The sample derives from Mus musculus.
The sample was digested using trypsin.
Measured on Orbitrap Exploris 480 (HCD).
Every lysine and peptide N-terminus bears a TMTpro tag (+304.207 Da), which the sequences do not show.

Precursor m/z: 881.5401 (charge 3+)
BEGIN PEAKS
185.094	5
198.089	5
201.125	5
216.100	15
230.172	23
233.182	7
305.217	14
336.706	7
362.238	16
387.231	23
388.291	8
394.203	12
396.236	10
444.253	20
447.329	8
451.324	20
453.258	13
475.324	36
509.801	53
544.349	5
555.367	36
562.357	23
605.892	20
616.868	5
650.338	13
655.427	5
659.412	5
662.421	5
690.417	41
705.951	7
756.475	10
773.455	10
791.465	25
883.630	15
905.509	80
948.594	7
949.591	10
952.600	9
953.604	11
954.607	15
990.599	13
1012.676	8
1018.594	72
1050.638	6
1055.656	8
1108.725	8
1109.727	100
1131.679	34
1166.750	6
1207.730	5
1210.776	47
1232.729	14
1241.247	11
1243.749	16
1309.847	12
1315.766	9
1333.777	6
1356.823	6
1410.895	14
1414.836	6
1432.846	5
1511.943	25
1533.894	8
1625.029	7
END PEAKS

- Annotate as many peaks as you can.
  1109.727 y_4 | 905.509 b_6 | 1018.594 b_7 | 1210.776 y_5 | 690.417 b_4 | 475.324 b_2 | 555.367 y_4++ | 1131.679 b_8 | 791.465 b_5 | 1511.943 y_8 | 562.357 b_3 | 605.892 y_5++ | 451.324 y_1 | 362.238 b_1 | 883.630 y_2 | 216.100 int. SQ | 1410.895 y_7 | 1232.729 b_9 | 305.217 intact tag | 990.599 a_7 | 1309.847 y_6 | 756.475 y_8++ | 773.455 b_5-H2O | 1315.766 b_10-H2O | 447.329 a_2 | 1533.894 b_12 | 1012.676 y_3 | 1625.029 y_9 | 705.951 y_7++ | 1414.836 b_11-H2O | 1333.777 b_10 | 1432.846 b_11 | 662.421 a_4 | 655.427 y_6++ | 544.349 b_3-H2O | 198.089 int. SQ-H2O | 201.125 int. IS | 659.412 int. PEK

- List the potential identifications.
  GISQTNLITTVTPEKK
Certainty: 0.99
Other candidates: n/a

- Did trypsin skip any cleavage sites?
  Cleavage was missed after K15, for a total of 1.

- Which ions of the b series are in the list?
  b1, b2, b3, b4, b5, b6, b7, b8, b9, b10, b11 and b12.

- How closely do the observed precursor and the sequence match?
  m/z calculated: 881.5351. Resulting error: +5.6 ppm.

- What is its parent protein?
  Band 4.1-like protein 3 (Epb41l3, Q9WV92), residues 484 to 499 (not unique: other genes encoding it, 1).